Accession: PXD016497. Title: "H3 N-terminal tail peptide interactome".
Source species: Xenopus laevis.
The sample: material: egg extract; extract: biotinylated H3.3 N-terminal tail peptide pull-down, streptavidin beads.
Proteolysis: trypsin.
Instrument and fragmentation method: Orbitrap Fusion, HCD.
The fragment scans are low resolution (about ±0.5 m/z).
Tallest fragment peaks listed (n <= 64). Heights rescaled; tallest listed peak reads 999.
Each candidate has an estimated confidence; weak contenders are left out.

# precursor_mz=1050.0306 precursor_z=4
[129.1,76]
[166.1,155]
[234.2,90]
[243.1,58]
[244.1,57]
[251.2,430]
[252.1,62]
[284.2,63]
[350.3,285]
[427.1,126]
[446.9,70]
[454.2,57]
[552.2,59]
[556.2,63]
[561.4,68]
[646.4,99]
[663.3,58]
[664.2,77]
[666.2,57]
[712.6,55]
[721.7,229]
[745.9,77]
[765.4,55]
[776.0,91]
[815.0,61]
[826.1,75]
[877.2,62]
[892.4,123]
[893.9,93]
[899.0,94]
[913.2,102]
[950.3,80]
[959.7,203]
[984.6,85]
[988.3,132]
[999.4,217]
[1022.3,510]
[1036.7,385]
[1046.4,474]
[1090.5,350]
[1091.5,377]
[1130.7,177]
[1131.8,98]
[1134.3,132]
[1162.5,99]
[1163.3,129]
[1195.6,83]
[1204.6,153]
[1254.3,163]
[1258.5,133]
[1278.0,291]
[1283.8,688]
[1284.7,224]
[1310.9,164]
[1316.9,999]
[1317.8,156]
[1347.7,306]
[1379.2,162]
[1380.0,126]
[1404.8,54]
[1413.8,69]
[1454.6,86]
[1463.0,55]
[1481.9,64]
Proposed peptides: {"IHVSDQEIQNAHASLDDNRLEELKHTLPTPESLGSFR": "90%"}
Theoretical neutral mass: 4196.0887 Da; Mass error: +1.1 ppm; Stretches of unproven order: I1-H2, S4-D5, Q6-E7, I8-A11, H12-L15, N18-E22, L23-K24, H25-L27, P28-T29, P30-E31, S32-R37
Annotated peaks:
ion	m/z
b2	251.2
b3	350.3
y8(2+)	446.9
b5	552.2
y5-18	561.4
b6-17	663.3
y6	666.2
y13(2+)	721.7
y8	892.4
y26(3+)	988.3
b27(3+)	1036.7
y10	1090.5
y30(3+)	1130.7
y20(2+)	1162.5
b22(2+)	1258.5
y22(2+)	1278.0
y34(3+)	1283.8
y26(2+)	1481.9